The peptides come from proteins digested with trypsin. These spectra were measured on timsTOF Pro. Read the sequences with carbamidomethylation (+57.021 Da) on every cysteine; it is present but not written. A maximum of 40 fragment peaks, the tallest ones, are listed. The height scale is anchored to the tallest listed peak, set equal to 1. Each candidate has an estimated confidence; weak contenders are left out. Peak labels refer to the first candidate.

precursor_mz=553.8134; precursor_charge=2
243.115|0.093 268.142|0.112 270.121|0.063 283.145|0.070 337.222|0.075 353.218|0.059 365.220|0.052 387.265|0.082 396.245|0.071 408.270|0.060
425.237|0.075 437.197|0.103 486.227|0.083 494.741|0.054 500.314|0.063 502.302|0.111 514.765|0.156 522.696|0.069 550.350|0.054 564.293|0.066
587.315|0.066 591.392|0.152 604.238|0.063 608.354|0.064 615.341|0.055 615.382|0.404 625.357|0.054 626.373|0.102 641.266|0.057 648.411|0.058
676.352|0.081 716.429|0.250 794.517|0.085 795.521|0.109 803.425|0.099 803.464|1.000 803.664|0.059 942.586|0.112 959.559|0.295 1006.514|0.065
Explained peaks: 387.265 = y3 +IVR; 502.302 = y4 +D; 615.382 = y5 +L; 716.429 = y6 +T; 803.464 = y7 +S; 959.559 = y9 +GV; 587.315 = b6-H2O
Sequence: FGVSTLDIVR
Confidence in the match: 99%
Molecular formula: C50H83N13O15 | Precursor error: -0.8 ppm | Share of listed intensity explained: 46% | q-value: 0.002 | Residues whose order the peaks leave open: G2-V3, I8-R10